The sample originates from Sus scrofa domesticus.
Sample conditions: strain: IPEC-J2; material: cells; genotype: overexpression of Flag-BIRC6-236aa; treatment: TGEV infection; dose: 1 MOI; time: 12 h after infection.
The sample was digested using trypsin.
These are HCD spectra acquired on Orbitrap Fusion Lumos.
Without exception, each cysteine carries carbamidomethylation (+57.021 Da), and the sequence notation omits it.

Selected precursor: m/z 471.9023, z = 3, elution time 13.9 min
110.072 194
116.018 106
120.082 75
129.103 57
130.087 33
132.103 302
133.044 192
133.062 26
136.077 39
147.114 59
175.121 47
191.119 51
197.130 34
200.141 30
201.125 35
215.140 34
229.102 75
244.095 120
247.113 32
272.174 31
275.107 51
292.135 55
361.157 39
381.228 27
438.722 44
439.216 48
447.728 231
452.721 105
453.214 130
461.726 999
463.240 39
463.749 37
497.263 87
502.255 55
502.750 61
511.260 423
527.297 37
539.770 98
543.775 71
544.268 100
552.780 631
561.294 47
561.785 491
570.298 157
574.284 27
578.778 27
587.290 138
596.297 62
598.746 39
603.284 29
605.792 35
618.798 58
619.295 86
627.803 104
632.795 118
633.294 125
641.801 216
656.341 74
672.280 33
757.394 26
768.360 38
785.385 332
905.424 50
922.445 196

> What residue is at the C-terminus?
Leucine or isoleucine (L/I).

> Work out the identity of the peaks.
{"y1": 132.103, "y2": 292.135, "b4": 527.297, "b5": 656.341, "b6": 785.385, "b7": 922.445, "b7++": 461.726, "b8++": 511.260, "b9++": 561.785, "b10++": 641.801, "b3-NH3": 381.228, "b3-NH3++": 191.119, "b6-NH3": 768.360, "b7-NH3": 905.424, "b7-H2O++": 452.721, "b7-NH3++": 453.214, "b8-H2O++": 502.255, "b8-NH3++": 502.750, "b9-H2O++": 552.780, "b10-H2O++": 632.795, "b10-NH3++": 633.294, "a6": 757.394, "int VT": 201.125, "int VTC": 361.157, "H immonium": 110.072, "C(cam) immonium": 133.044}

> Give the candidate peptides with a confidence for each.
QRLEEEHVTCL (99%)

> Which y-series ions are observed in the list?
y1 and y2.

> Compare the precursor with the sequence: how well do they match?
The calculated value is m/z 471.8979, and the resulting error is +9.4 ppm.